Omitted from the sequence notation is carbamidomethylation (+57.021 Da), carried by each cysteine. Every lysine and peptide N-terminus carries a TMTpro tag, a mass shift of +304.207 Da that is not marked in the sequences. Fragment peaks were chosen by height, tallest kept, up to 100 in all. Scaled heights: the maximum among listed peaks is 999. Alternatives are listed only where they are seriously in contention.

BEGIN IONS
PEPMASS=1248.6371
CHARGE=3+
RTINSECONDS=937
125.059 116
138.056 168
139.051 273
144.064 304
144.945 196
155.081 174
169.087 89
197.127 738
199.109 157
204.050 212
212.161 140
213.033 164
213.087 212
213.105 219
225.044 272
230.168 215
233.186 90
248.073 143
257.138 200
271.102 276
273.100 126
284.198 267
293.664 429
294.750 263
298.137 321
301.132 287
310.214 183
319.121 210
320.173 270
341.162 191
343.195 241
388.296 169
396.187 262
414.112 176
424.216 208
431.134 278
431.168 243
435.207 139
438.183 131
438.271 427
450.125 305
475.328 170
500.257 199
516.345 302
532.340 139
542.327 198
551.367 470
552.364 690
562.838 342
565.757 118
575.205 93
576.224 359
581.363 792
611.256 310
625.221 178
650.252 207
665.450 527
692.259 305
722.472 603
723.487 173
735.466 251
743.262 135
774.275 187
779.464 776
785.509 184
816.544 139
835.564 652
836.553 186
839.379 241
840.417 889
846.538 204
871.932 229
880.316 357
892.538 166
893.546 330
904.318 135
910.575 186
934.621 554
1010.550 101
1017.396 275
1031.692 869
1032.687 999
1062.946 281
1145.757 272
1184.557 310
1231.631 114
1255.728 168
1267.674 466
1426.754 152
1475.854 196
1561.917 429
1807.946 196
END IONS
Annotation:
mz,ion
552.364,y2
665.450,y3
722.472,y4
835.564,y5
934.621,y6
1031.692,y7
516.345,y7++
1475.854,y11
581.363,b2
779.464,b4
892.538,b5
1267.674,b8
284.198,internal LGL
310.214,internal LPV
343.195,internal TIQ
1032.687,y7 M+1
Ranking:
* YLPTIQSCWNYGFSCSSDELPVLGLTK	0.90
Precursor error: +0.6 ppm | Bond coverage: 11 of 26 | Measured neutral mass: 3742.889 Da

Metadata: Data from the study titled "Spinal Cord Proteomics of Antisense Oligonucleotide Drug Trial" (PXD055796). The sample was taken from Homo sapiens. Experimental condition: run type: fraction series; material: spinal cord tissue; extract: high-pH reversed-phase peptide fraction; fraction: 24. Cleaved with trypsin. The peptide ions were fragmented by HCD; the mass spectrometer was Orbitrap Astral.